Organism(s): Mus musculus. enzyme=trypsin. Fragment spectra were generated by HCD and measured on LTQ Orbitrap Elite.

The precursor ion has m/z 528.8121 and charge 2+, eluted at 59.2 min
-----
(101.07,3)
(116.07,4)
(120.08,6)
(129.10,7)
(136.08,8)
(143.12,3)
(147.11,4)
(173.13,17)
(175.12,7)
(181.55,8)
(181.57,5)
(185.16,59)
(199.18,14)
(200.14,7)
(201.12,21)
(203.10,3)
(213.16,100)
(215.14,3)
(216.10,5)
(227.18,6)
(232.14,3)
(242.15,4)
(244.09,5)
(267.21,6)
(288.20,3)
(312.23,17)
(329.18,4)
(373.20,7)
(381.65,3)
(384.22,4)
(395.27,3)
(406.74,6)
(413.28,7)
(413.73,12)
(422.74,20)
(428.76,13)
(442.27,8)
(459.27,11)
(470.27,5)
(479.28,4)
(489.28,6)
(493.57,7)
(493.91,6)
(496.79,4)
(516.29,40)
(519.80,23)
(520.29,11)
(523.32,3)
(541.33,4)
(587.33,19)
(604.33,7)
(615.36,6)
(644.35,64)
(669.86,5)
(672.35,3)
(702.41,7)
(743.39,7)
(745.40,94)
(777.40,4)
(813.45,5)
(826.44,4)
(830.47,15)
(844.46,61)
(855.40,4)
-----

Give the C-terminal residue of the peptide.
Arginine [R].

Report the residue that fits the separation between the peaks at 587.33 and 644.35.
Here the gap is 57.02, a match for glycine (G) with its residue mass of 57.02.

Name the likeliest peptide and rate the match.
{"VLVTGAGGGLGR": "99%"}

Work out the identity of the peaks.
  173.13 internal-VT-28
  175.12 y1
  185.16 a2
  201.12 internal-VT
  213.16 b2
  232.14 y2
  312.23 b3
  329.18 internal-VTGA
  373.20 y9^2+
  395.27 b4-18
  413.28 b4
  413.73 y10-18^2+
  422.74 y10^2+
  459.27 y5
  470.27 y11-18^2+
  479.28 y11^2+
  516.29 y6
  523.32 b6-18
  541.33 b6
  587.33 y7
  644.35 y8
  745.40 y9
  844.46 y10

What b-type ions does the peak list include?
b2, b3, b4 and b6.

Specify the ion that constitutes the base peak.
The peak at m/z 213.16 is b2: the first 2 residues (VL), charge 1+.

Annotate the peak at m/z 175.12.
m/z 175.12 is identified as y1, representing the last residue (R), charge 1+.

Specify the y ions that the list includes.
y1, y2, y5, y6, y7, y8, y9, y10 and y11.